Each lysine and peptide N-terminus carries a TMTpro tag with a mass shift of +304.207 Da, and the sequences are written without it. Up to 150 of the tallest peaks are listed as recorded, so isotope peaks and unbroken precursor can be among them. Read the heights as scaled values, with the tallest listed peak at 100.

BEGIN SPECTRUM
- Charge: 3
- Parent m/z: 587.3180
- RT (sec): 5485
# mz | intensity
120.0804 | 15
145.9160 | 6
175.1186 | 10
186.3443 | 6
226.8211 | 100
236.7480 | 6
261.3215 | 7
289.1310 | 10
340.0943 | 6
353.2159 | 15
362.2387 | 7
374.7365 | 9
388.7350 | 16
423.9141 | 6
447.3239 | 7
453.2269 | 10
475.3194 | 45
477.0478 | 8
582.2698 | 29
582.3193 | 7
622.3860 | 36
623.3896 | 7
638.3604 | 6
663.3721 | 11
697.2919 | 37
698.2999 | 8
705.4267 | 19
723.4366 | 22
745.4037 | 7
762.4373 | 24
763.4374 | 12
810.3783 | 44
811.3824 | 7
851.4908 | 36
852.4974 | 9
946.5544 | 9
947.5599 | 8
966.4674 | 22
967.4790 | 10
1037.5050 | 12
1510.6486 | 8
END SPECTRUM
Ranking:
  GIFTAGVLDEFMR (99%)
Modified residues: only the fixed ones
Chemical formula: C74[13C]7H127N17[15N]2O22S
Intensity explained: 59%
Bond coverage: 11 of 12
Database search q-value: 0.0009
Matched peaks: 120.08 -> F immonium | 175.12 -> y1 | 289.13 -> y2-17 | 362.24 -> b1 | 447.32 -> a2 | 453.23 -> y3 | 475.32 -> b2 | 582.27 -> y4 | 622.39 -> b3 | 623.39 -> b3 13C | 697.29 -> y5 | 698.30 -> y5 13C | 705.43 -> b4-18 | 723.44 -> b4 | 810.38 -> y6 | 811.38 -> y6 13C | 851.49 -> b6 | 852.50 -> b6 13C | 966.47 -> y8 | 967.48 -> y8 13C | 1037.51 -> y9

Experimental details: Proteins were proteolysed with trypsin. The instrument was Orbitrap Fusion Lumos.